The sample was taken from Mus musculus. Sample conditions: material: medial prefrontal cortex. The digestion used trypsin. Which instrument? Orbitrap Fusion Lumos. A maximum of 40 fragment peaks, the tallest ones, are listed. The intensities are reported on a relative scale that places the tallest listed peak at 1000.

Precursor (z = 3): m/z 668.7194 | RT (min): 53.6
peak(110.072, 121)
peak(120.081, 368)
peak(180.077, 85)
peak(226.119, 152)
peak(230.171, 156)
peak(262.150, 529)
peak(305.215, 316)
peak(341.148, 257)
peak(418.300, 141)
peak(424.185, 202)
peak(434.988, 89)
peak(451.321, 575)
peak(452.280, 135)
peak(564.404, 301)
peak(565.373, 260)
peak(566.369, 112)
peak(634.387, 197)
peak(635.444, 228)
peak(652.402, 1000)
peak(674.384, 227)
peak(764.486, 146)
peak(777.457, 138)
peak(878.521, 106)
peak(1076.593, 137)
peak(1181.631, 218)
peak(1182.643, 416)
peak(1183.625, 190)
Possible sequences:
* (tmtpro)-FLSPQDTFEALK(tmtpro): 0.99
Formula: C81[13C]14H148N16[15N]4O26
Precursor error: +6.9 ppm
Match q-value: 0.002
Peak annotations:
peak(110.072, 121) <none>
peak(120.081, 368) <imm(F)>
peak(180.077, 85) <none>
peak(226.119, 152) <PQ internal>
peak(230.171, 156) <none>
peak(262.150, 529) <none>
peak(305.215, 316) <cleaved tag>
peak(341.148, 257) <PQD internal>
peak(418.300, 141) <none>
peak(424.185, 202) <none>
peak(434.988, 89) <none>
peak(451.321, 575) <y1>
peak(452.280, 135) <b1>
peak(564.404, 301) <y2>
peak(565.373, 260) <b2>
peak(566.369, 112) <none>
peak(634.387, 197) <b3-H2O>
peak(635.444, 228) <y3>
peak(652.402, 1000) <b3>
peak(674.384, 227) <none>
peak(764.486, 146) <y4>
peak(777.457, 138) <none>
peak(878.521, 106) <none>
peak(1076.593, 137) <none>
peak(1181.631, 218) <none>
peak(1182.643, 416) <none>
peak(1183.625, 190) <none>